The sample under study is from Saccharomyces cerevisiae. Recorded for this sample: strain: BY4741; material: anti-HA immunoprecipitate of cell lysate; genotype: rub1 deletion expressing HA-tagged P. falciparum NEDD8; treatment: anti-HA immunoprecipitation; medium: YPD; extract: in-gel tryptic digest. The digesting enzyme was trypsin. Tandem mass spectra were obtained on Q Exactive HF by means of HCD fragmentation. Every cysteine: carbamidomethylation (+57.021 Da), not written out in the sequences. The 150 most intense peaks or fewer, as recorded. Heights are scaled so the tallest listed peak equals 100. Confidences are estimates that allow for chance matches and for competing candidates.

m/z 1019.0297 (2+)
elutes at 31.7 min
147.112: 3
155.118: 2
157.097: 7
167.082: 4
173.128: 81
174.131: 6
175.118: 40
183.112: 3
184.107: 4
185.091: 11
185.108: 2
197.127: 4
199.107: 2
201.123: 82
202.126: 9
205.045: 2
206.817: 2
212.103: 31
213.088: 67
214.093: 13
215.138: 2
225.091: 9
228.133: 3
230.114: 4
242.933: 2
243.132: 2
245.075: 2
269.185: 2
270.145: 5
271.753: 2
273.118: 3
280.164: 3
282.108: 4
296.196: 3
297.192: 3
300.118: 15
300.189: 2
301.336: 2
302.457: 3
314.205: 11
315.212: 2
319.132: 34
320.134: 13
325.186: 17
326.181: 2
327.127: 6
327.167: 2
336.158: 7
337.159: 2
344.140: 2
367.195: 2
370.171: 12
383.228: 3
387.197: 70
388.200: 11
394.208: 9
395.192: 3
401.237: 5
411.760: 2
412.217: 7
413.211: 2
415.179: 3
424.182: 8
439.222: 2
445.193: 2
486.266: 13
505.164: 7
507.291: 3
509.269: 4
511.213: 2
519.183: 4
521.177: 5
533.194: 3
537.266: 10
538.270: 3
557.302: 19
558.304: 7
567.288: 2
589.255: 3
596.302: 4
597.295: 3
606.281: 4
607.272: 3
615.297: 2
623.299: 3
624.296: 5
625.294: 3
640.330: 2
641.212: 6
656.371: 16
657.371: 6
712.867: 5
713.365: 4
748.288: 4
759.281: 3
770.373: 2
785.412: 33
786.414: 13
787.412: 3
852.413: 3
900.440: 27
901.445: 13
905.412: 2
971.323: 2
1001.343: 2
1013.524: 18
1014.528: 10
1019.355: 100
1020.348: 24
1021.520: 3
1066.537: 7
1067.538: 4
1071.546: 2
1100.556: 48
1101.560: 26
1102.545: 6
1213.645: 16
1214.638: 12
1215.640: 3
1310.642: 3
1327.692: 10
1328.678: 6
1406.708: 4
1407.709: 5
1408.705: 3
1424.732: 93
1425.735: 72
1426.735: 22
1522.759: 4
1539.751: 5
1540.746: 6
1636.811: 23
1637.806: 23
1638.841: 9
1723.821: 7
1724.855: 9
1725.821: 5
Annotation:
- y1 +R, 175.118
- y3 +PD, 387.197
- y4 +V, 486.266
- y5 +A, 557.302
- y6 +V, 656.371
- y7 +E, 785.412
- y8 +D, 900.440
- y9 +I, 1013.524
- y10 +S, 1100.556
- y11 +L, 1213.645
- y12 +N, 1327.692
- y13 +P, 1424.732
- y13 2+, 712.867
- y14 +D, 1539.751
- y15 +P, 1636.811
- b2 +TV, 201.123
- b3 +I, 314.205
- b4 +S, 401.237
- y2-NH3, 273.118
- y3-NH3, 370.171
- y12-NH3, 1310.642
- y13-H2O, 1406.708
- y13-NH3, 1407.709
- b2-H2O, 183.112
- b3-H2O, 296.196
- b4-H2O, 383.228
- a2, 173.128
- internal-SP-CO, 157.097
- internal-SP-H2O, 167.082
- internal-PN-CO, 184.107
- internal-SP, 185.091
- internal-VP, 197.127
- internal-PN, 212.103
- internal-NL, 228.133
- internal-DE, 245.075
- internal-SPD-H2O, 282.108
- internal-SPD, 300.118
- internal-VIS, 300.189
- internal-PNL, 325.186
- internal-DPN, 327.127
- internal-PNLS, 412.217
- internal-DEVA, 415.179
- internal-PDPN, 424.182
- internal-SIDE, 445.193
- internal-PDPNL, 537.266
- internal-PDPNLS, 624.296
- internal-PNLSID, 640.330
- a2 iso1, 174.131
- b2 iso1, 202.126
- b3 iso1, 315.212
- y3 iso1, 388.200
- internal-PDPNL iso1, 538.270
- y5 iso1, 558.304
- internal-PDPNLS iso1, 625.294
- y6 iso1, 657.371
- y13 2+ iso1, 713.365
- y7 iso1, 786.414
- y7 iso2, 787.412
- y8 iso1, 901.445
- y9 iso1, 1014.528
- y10 iso1, 1101.560
- y11 iso1, 1214.638
- y11 iso2, 1215.640
- y13-NH3 iso1, 1408.705
- y13 iso1, 1425.735
- y13 iso2, 1426.735
- y14 iso1, 1540.746
- y15 iso1, 1637.806
Matches:
- TVISPDPNLSIDEVAVPDR - firm, 99%
Modifications: none; Chemical formula: C88H145N23O32; Calculated mass: 2036.0426 Da; Backbone bonds with an ion: 16 of 18; Observed mass: 2036.045 Da; Order taken from the database: T1-V2, P17-D18